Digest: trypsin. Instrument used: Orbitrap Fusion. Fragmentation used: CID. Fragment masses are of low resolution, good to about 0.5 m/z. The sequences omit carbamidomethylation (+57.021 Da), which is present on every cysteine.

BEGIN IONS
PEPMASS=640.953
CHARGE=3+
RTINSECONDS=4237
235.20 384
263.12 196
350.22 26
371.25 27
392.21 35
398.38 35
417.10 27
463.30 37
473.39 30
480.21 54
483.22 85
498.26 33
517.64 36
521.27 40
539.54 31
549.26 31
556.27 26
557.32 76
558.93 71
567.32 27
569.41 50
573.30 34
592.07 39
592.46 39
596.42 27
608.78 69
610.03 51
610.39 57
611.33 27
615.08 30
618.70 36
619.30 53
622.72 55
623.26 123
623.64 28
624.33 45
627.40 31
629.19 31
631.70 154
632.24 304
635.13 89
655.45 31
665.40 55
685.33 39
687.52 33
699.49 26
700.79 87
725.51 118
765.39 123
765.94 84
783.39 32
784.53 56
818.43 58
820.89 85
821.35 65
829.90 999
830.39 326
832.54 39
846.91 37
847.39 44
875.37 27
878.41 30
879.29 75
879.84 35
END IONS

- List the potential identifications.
  YVEEALQEYADPNDHK, 0.99

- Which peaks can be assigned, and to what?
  {"610.39": "y_5+", "725.51": "y_6+", "700.79": "y_12++", "765.39": "y_13++", "829.90": "y_14++", "263.12": "b_2+", "392.21": "b_3+", "521.27": "b_4+", "820.89": "y_14-H2O++", "235.20": "a_2+", "635.13": "precursor-H2O+++", "611.33": "y_5+ 13C"}

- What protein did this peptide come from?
  Uncharacterized protein (AB1Y20_011381, A0AB34INS0), residues 847 to 862.

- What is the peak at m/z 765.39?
  m/z 765.39 is y_13++: the last 13 residues (EALQEYADPNDHK), charge 2+.

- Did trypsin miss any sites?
  The peptide contains none.

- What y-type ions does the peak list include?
  y5, y6, y12, y13 and y14.